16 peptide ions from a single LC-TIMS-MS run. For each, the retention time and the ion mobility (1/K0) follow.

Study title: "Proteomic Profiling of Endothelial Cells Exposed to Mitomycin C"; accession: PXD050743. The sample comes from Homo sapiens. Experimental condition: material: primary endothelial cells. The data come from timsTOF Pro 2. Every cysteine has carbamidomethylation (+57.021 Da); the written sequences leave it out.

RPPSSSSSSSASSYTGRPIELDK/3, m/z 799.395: 15.6 min, 1/K0 1.014
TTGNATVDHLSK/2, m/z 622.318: 8.7 min, 1/K0 0.955
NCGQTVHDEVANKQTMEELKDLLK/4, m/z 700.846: 39.5 min, 1/K0 0.937
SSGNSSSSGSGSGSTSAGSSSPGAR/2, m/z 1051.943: 5.7 min, 1/K0 1.123
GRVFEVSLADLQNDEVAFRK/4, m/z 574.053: 46.5 min, 1/K0 0.848
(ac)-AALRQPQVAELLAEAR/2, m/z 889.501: 52.4 min, 1/K0 1.168
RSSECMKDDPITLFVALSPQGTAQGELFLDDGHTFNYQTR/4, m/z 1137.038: 59.4 min, 1/K0 1.172
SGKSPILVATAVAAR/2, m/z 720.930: 27.9 min, 1/K0 1.027
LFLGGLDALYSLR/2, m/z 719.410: 60.7 min, 1/K0 1.034
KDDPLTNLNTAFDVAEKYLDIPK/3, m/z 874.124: 61.3 min, 1/K0 1.120
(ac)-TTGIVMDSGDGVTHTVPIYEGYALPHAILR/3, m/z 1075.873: 52.4 min, 1/K0 1.287
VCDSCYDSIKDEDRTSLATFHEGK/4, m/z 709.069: 22.2 min, 1/K0 0.933
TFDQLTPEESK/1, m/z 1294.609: 19.3 min, 1/K0 1.531
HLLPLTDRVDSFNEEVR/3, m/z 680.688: 36.5 min, 1/K0 0.943
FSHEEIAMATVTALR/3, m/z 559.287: 37.2 min, 1/K0 0.817
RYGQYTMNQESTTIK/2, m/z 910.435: 14.6 min, 1/K0 1.135